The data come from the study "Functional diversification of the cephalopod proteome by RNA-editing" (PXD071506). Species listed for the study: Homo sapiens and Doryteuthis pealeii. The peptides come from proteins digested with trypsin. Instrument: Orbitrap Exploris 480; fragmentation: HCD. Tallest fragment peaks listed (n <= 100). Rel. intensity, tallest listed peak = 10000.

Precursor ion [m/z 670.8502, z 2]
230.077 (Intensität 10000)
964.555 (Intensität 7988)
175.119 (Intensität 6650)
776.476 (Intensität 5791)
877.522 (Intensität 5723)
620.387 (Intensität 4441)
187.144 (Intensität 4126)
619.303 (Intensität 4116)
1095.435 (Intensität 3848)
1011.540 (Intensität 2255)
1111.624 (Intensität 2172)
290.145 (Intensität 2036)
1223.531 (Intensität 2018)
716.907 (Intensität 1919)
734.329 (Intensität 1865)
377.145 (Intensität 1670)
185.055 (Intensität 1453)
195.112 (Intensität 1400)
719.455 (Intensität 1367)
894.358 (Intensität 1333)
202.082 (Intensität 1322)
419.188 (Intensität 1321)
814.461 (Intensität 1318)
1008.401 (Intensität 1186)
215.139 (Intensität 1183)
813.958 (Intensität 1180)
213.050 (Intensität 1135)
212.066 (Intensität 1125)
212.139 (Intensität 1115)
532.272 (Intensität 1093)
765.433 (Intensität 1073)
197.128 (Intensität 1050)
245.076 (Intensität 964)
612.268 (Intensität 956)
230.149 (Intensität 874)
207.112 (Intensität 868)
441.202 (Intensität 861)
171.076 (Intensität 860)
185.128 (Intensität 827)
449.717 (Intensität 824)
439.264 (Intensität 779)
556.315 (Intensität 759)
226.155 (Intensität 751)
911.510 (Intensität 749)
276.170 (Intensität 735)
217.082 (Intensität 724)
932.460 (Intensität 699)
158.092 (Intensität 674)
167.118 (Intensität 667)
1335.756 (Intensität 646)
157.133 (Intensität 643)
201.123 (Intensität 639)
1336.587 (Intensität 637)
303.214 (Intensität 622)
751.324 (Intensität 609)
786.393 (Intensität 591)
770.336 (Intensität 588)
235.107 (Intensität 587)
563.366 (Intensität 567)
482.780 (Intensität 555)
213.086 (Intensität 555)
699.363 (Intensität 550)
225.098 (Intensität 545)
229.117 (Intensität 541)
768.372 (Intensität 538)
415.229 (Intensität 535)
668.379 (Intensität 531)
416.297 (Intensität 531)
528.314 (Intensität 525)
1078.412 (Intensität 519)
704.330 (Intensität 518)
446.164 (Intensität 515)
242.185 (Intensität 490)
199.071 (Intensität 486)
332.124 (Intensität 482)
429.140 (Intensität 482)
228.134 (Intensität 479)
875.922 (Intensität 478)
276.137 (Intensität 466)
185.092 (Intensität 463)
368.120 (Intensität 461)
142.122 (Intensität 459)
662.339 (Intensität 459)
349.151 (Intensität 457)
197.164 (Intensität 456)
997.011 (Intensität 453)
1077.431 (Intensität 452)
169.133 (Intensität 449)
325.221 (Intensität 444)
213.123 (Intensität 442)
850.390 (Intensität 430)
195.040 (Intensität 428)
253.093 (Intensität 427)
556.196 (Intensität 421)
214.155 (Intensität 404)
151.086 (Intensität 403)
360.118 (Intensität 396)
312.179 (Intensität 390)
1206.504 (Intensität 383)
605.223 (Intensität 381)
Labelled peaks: y1 +R (175.119), y2 +K (303.214), y3 +L (416.297), y4 +F (563.366), y5 +G (620.387), y6 +V (719.455), y7 +G (776.476), y8 +T (877.522), y8^2+ (439.264), y9 +S (964.555), y9^2+ (482.780), y10 +F (1111.624), y10^2+ (556.315), b2 +DN (230.077), b3 +F (377.145), y1-17 (158.092), b2-18 (212.066), b2-17 (213.050), b3-17 (360.118), b4-18 (446.164), b6-17 (605.223), a2 (202.082), a3 (349.151), prec-17^2+ (662.339), internal FS-28 (207.112), internal FS (235.107), internal LK (242.185)
Proposed peptide: DNFSTGVGFLKR
Chance of being right: 0.99
Alternatives: -
Molecular formula: C60H93N17O18
Calculated monoisotopic mass: 1339.6884 Da
Cleavages seen: 10 of 11
Measured neutral mass: 1339.686 Da
Residues the ladder does not order: D1-N2